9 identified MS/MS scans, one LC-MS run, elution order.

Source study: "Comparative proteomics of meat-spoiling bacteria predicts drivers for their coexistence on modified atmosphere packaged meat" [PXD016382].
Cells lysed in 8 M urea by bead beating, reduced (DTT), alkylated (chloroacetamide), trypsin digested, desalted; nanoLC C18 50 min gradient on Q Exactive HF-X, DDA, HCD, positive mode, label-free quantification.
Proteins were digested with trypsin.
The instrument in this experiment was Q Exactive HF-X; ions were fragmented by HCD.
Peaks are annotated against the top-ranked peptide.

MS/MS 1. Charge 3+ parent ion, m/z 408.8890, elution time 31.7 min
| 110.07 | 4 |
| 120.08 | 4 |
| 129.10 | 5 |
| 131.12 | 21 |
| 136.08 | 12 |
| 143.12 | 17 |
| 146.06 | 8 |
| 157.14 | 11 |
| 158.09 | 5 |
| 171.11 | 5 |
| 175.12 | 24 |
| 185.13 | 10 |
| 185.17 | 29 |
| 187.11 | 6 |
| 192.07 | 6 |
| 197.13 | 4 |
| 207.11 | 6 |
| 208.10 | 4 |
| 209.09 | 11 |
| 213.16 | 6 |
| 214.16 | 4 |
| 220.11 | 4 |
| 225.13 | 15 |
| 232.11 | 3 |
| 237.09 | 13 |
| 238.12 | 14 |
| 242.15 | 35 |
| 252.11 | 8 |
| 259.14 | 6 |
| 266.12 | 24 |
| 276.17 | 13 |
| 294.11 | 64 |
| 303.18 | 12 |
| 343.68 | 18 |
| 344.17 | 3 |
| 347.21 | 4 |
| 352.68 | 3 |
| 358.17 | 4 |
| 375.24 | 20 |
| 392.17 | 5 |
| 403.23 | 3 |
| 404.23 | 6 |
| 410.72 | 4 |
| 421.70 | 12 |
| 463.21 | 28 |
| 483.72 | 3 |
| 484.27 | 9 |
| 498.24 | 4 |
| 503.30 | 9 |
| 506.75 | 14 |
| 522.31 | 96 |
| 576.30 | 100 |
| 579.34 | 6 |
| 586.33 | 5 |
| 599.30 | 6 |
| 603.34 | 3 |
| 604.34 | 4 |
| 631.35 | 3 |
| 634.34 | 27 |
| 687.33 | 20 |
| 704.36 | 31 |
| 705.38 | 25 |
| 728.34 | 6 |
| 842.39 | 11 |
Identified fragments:
175.12,y1
276.17,y2
347.21,y3
484.27,y4
599.30,y5
728.34,y6
842.39,y7
421.70,y7++
506.75,y9++
213.16,b2
158.09,y1-NH3
259.14,y2-NH3
498.24,y9-NH3++
185.17,a2
110.07,immonium H
Leading candidate: LVGLNEDHATR
ID confidence: 0.99
Likely co-fragmented peptide: IAMVQTR, charge 2, m/z 409.74; its peaks: b2 185.13, y3 404.23, y4 503.30, y5 634.34, y6 705.38

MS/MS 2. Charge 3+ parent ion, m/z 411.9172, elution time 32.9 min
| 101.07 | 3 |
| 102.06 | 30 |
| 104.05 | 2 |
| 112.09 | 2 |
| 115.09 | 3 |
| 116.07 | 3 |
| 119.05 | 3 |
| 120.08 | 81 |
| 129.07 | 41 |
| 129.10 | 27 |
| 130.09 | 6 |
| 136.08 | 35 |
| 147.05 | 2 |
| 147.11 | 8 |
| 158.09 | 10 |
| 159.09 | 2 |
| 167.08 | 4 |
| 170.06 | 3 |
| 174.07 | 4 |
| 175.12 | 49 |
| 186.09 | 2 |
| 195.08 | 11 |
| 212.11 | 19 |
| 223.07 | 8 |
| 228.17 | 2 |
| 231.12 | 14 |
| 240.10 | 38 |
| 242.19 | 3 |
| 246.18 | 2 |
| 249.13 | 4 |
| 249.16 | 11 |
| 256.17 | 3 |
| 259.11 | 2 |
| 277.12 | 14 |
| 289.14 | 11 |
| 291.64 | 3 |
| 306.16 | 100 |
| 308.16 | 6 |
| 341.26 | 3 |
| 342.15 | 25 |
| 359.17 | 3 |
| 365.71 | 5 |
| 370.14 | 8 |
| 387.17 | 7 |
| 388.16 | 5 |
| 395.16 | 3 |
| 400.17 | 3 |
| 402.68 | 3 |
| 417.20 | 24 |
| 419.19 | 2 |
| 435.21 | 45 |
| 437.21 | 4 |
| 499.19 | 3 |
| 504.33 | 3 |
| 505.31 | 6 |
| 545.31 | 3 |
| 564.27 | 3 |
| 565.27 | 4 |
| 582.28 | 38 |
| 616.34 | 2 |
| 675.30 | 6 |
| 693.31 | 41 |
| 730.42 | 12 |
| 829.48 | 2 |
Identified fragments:
147.11,y1
246.18,y2
505.31,y5
730.42,y7
365.71,y7++
829.48,y8
504.33,b4
129.10,y1-H2O
130.09,y1-NH3
228.17,y2-H2O
616.34,y6-NH3
249.16,a2
101.07,immonium Q
136.08,immonium Y
Leading candidate: YIKVPQGTTVK
ID confidence: 0.90

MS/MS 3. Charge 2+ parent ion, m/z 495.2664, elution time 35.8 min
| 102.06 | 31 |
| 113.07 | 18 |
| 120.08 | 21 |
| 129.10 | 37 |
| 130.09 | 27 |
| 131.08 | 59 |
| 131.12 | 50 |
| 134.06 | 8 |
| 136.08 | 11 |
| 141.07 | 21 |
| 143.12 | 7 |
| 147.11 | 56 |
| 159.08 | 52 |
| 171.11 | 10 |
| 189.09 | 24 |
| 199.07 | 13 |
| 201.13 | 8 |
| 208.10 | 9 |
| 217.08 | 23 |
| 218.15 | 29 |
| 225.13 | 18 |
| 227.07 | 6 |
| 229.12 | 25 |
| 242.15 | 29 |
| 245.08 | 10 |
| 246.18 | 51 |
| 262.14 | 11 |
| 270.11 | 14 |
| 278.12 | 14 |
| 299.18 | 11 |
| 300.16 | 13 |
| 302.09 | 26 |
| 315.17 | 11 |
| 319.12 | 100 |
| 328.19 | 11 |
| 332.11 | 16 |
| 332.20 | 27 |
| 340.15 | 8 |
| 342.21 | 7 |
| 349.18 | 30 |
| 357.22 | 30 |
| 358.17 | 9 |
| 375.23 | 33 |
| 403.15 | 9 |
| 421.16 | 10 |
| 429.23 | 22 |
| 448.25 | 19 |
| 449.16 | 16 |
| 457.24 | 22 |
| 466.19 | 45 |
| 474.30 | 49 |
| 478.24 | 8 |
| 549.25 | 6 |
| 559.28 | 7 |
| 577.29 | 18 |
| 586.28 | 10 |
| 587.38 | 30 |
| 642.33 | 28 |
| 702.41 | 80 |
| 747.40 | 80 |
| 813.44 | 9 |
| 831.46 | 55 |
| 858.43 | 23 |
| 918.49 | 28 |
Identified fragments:
147.11,y1
246.18,y2
375.23,y3
474.30,y4
587.38,y5
702.41,y6
831.46,y7
918.49,y8
159.08,b2
403.15,b4
129.10,y1-H2O
130.09,y1-NH3
357.22,y3-H2O
813.44,y7-H2O
141.07,b2-H2O
270.11,b3-H2O
131.08,a2
328.19,int DIV
332.11,int SED
340.15,int EDI-H2O
342.21,int IVE
358.17,int EDI
457.24,int EDIV
102.06,immonium E
Leading candidate: ASEDIVEVK
ID confidence: 0.99
Likely co-fragmented peptide: LQGIEVSDK, charge 2, m/z 494.78; its peaks: b2 242.15, y2 262.14, b3 299.18, y3 349.18, y4 448.25, y5 577.29, y7 747.40

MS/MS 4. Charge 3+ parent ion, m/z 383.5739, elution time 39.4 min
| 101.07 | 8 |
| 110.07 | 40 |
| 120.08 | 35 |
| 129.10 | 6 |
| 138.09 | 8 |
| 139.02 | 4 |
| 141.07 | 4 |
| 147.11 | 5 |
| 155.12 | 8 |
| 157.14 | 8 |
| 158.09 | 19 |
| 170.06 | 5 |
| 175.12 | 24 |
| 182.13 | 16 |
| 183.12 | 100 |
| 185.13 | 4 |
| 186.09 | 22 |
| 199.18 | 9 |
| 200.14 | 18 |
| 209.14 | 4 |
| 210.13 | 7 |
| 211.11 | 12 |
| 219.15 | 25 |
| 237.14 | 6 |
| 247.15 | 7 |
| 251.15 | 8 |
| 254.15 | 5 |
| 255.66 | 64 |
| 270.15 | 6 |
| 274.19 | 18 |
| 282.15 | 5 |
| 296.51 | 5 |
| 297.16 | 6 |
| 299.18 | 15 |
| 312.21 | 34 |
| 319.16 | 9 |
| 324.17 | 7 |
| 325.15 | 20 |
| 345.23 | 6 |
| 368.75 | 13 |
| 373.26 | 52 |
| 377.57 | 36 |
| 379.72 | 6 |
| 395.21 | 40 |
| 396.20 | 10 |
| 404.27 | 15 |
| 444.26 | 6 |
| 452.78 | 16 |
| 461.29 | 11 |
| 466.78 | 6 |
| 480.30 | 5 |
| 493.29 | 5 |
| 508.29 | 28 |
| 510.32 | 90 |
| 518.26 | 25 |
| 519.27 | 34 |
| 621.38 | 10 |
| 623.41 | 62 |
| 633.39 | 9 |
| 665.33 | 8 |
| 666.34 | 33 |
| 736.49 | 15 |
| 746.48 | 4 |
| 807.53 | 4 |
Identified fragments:
175.12,y1
274.19,y2
373.26,y3
510.32,y4
255.66,y4++
623.41,y5
312.21,y5++
736.49,y6
368.75,y6++
807.53,y7
404.27,y7++
461.29,y8++
158.09,y1-NH3
493.29,y4-NH3
452.78,y8-NH3++
210.13,b2-H2O
211.11,b2-NH3
324.17,b3-H2O
325.15,b3-NH3
395.21,b4-H2O
508.29,b5-H2O
621.38,b6-H2O
379.72,b7-H2O++
101.07,a1
200.14,a2
377.57,parent-H2O+++
157.14,int AI-CO
185.13,int AI
186.09,int NA
209.14,int HV-CO
237.14,int HV
251.15,int IH
299.18,int NAI
110.07,immonium H
Leading candidate: QVNAIIHVVR
ID confidence: 0.99

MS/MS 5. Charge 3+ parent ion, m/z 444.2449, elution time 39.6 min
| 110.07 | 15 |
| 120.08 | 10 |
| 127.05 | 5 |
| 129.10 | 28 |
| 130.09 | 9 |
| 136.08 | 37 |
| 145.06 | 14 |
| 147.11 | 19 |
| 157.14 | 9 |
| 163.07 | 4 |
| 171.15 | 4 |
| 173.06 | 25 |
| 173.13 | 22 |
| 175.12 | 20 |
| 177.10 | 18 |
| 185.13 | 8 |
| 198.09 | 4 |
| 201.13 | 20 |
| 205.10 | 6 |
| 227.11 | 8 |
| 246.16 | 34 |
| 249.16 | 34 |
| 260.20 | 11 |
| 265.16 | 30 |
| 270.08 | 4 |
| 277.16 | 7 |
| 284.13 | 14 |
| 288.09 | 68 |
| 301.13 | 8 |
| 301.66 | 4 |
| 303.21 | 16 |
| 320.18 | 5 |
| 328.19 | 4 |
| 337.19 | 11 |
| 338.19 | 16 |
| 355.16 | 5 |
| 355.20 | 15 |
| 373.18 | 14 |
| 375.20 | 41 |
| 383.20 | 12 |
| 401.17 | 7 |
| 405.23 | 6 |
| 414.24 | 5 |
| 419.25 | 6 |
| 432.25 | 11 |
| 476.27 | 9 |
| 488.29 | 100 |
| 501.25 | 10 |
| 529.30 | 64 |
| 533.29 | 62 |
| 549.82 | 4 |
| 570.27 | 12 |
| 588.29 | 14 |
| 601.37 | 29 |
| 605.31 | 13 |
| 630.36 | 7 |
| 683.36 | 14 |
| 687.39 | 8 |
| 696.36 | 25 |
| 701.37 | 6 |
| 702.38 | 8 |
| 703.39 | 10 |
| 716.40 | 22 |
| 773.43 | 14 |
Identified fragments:
147.11,y1
303.21,y3
432.25,y4
529.30,y5
265.16,y5++
630.36,y6
201.13,b2
338.19,b3
501.25,b4
588.29,b5
701.37,b6
129.10,y1-H2O
130.09,y1-NH3
414.24,y4-H2O
320.18,b3-H2O
570.27,b5-H2O
683.36,b6-H2O
173.13,a2
284.13,int PEG
110.07,immonium H
136.08,immonium Y
Leading candidate: SIHYSLTPEGVK
ID confidence: 0.99

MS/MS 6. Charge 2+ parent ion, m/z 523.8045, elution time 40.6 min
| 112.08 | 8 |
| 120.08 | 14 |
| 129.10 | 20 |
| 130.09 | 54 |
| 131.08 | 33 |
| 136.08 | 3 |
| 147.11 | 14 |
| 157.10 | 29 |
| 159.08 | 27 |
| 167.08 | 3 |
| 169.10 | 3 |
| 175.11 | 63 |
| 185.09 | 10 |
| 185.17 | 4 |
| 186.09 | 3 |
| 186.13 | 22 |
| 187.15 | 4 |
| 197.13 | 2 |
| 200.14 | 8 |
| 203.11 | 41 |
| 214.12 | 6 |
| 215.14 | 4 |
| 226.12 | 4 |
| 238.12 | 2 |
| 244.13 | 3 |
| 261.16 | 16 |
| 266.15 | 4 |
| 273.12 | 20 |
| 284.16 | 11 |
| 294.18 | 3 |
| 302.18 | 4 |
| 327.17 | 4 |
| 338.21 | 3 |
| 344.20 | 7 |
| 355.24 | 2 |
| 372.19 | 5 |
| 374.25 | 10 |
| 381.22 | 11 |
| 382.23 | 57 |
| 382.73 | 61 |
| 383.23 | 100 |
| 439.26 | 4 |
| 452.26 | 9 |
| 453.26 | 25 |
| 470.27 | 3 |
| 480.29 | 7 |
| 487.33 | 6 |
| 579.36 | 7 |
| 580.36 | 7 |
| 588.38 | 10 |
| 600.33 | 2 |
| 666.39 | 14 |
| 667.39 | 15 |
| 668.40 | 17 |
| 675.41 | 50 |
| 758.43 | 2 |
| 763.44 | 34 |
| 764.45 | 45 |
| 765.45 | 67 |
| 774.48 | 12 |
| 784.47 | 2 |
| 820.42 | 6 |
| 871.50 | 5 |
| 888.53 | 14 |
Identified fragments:
147.11,y1
261.16,y2
374.25,y3
487.33,y4
588.38,y5
675.41,y6
338.21,y6++
774.48,y7
888.53,y8
480.29,y9++
159.08,b2
273.12,b3
372.19,b4
129.10,y1-H2O
130.09,y1-NH3
244.13,y2-NH3
871.50,y8-NH3
131.08,a2
344.20,a4
284.16,int STL-H2O
302.18,int STL
Leading candidate: SANVSTLLNK
ID confidence: 0.99

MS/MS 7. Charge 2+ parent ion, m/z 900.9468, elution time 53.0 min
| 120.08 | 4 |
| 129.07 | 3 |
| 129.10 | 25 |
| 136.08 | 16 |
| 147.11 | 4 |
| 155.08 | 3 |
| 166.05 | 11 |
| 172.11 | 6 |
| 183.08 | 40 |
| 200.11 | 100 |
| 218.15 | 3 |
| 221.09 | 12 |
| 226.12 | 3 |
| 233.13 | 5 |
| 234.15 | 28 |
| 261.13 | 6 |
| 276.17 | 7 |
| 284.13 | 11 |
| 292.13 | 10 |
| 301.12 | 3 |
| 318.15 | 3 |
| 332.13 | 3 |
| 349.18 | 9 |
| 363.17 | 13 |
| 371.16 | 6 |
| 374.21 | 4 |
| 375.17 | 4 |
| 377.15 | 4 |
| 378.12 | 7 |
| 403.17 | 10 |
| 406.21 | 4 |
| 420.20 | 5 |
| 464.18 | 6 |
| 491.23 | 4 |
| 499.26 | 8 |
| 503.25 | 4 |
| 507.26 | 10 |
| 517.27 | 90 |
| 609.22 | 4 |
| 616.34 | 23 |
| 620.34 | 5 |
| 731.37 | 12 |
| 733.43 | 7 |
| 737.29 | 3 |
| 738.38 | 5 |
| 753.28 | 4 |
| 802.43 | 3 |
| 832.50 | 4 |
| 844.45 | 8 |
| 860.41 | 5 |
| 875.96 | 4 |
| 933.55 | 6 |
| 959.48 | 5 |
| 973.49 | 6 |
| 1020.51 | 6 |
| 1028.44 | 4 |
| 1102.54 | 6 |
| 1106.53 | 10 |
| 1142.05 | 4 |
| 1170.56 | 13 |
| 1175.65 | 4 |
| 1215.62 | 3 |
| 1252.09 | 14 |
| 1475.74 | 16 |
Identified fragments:
406.21,y4
507.26,y5
620.34,y6
733.43,y7
832.50,y8
933.55,y9
1175.65,y11
378.12,b3
120.08,immonium F
Leading candidate: MMDFTNQTVLITGSSR
ID confidence: 0.90
Likely co-fragmented peptide: AQYGAGDSSDFKPYLEELDVPADSK, charge 3, m/z 901.43; its peaks: y1 147.11, b2 200.11, y2 234.15, y3 349.18, b3 363.17, b5 491.23, y5 517.27, y6 616.34, y7 731.37, y8 844.45, y9 973.49, y10 1102.54, y11 1215.62, y13 1475.74

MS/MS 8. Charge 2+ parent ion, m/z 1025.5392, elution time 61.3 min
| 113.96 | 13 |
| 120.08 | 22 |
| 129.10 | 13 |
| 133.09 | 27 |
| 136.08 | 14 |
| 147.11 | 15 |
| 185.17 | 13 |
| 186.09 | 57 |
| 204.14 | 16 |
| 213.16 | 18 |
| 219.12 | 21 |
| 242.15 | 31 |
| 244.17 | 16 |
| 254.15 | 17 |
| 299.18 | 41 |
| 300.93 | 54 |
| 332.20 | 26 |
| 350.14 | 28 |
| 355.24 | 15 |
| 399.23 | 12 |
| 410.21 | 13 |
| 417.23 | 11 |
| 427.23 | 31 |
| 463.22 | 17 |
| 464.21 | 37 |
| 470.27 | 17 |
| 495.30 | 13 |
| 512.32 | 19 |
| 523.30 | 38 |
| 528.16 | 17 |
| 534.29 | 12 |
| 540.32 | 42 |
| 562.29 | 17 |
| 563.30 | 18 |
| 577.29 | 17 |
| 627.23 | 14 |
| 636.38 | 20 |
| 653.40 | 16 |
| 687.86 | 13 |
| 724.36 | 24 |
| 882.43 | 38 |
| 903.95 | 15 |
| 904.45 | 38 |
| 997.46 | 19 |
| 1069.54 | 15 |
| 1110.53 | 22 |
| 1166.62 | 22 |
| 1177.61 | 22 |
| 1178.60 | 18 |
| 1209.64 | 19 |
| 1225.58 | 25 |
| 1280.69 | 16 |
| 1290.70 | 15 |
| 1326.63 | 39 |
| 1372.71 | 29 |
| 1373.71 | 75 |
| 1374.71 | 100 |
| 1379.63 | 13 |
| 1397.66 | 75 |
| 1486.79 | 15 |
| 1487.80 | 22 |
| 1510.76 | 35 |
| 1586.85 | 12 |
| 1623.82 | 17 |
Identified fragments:
147.11,y1
464.21,y4
577.29,y5
724.36,y6
882.43,y8
997.46,y9
1110.53,y10
1225.58,y11
1326.63,y12
1397.66,y13
1510.76,y14
1623.82,y15
186.09,b2
299.18,b3
427.23,b4
540.32,b5
653.40,b6
1586.85,b15
129.10,y1-H2O
1379.63,y13-H2O
410.21,b4-NH3
523.30,b5-NH3
636.38,b6-NH3
355.24,int IQL
463.22,int FLSD
120.08,immonium F
Leading candidate: ANIQLIATDLDGTFLSDDK
ID confidence: 0.99

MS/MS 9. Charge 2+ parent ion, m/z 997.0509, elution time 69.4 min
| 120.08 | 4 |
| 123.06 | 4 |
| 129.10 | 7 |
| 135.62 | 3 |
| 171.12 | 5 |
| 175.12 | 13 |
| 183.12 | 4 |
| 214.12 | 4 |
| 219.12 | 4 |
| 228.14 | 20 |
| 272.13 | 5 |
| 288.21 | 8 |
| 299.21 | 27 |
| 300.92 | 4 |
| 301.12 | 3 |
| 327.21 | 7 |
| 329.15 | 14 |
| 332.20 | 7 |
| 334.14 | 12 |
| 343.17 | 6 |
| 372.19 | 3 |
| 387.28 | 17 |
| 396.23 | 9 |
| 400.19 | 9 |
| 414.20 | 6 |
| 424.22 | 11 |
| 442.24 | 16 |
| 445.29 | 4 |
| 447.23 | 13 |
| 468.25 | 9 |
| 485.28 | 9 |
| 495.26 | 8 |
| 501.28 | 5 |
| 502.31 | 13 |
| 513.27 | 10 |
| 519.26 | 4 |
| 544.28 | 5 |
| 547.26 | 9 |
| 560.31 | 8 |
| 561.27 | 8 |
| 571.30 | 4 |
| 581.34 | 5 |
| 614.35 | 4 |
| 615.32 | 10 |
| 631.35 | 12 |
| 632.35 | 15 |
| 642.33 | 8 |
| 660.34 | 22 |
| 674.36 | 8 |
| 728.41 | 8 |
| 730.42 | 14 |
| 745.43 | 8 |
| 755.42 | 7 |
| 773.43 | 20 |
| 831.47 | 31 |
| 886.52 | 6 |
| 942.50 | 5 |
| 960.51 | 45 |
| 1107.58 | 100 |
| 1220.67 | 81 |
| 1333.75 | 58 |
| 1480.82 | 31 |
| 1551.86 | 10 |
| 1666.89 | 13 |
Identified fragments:
175.12,y1
288.21,y2
387.28,y3
502.31,y4
631.35,y5
730.42,y6
831.47,y7
960.51,y8
1107.58,y9
1220.67,y10
1333.75,y11
1480.82,y12
1551.86,y13
1666.89,y14
171.12,b2
228.14,b3
327.21,b4
442.24,b5
513.27,b6
660.34,b7
773.43,b8
886.52,b9
485.28,y4-NH3
942.50,y8-H2O
424.22,b5-H2O
495.26,b6-H2O
642.33,b7-H2O
755.42,b8-H2O
299.21,a4
632.35,a7
745.43,a8
214.12,int GGV
219.12,int AF
272.13,int GVD
329.15,int GGVD
332.20,int AFL
334.14,int DAF
343.17,int GVDA
445.29,int AFLL
447.23,int DAFL
120.08,immonium F
Leading candidate: LGGVDAFLLFETVEDVLR
ID confidence: 0.99